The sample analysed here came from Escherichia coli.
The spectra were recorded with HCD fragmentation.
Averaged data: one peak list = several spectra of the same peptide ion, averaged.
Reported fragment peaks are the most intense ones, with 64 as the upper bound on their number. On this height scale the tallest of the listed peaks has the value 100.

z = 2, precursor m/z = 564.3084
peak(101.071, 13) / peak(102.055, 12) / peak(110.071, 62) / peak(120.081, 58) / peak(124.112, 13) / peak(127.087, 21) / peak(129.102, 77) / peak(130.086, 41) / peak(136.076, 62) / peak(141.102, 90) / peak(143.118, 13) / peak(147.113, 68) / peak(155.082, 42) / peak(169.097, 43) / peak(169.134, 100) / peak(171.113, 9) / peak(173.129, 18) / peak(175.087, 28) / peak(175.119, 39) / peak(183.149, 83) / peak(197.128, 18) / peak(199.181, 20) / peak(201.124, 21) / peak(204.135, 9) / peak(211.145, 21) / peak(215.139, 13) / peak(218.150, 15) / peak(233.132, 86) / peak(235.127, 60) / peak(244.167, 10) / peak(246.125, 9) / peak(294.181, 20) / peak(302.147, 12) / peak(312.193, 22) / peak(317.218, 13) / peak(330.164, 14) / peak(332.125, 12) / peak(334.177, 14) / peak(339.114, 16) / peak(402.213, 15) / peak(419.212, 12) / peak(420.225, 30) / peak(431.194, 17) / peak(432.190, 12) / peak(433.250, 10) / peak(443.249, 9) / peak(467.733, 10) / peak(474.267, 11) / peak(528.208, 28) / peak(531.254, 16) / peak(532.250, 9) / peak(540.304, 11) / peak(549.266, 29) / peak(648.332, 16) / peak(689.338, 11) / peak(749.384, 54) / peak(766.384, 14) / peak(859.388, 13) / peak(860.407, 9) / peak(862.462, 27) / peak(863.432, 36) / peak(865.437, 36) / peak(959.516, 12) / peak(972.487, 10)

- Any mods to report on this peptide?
  Yep: oxidation on K10.

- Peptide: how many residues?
  10 residues in total.

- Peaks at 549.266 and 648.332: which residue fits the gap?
  Taking the difference yields 99.066, in agreement with valine (V), residue mass 99.068.

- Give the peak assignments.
  y3 +WAK[Oxidation] 420.225, y4 +E 549.266, y5 +V 648.332, y6 +T 749.384, y7 +I 862.462, y8 +P 959.516, b2 +PA 169.097, y3-H2O 402.213, y4-H2O 531.254, a2 141.102, imm E 102.055, y4-H2O M+1 532.250

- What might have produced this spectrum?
  1. PAPITVEWAK[Oxidation] (confidence 99%)